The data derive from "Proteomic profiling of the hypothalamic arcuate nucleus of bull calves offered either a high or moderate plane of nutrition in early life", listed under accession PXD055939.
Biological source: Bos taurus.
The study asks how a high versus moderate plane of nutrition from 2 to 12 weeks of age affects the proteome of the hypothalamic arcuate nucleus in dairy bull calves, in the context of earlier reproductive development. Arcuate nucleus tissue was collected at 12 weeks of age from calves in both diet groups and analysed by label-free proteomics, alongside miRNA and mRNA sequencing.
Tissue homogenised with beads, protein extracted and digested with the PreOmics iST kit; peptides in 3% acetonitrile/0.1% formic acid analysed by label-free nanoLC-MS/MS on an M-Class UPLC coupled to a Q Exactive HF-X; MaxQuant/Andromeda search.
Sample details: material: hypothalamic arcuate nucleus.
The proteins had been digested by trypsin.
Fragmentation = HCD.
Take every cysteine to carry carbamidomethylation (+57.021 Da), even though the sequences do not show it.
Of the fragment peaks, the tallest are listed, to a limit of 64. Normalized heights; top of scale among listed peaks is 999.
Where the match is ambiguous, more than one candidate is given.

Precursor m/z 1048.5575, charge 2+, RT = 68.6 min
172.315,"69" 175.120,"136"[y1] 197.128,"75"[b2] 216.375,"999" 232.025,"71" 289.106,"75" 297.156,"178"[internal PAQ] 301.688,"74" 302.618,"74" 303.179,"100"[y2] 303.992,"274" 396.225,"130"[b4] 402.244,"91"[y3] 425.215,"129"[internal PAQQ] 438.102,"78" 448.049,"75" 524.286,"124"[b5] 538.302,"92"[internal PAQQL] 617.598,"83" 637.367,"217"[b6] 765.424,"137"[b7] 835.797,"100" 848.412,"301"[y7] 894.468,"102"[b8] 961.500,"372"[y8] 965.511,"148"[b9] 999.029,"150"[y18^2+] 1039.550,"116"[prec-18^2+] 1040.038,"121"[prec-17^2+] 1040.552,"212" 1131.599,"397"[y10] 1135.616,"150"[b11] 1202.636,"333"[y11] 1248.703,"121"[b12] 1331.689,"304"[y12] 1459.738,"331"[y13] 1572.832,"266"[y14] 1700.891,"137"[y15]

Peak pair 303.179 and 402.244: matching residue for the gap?
Observed difference: 99.065. Matching residue: valine (V). Residue mass: 99.068.

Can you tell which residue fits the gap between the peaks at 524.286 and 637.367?
gap=113.081; residue=leucine or isoleucine (L/I); residue mass=113.084

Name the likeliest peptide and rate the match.
  VPAQQLQEAGILSTEEVQR 99%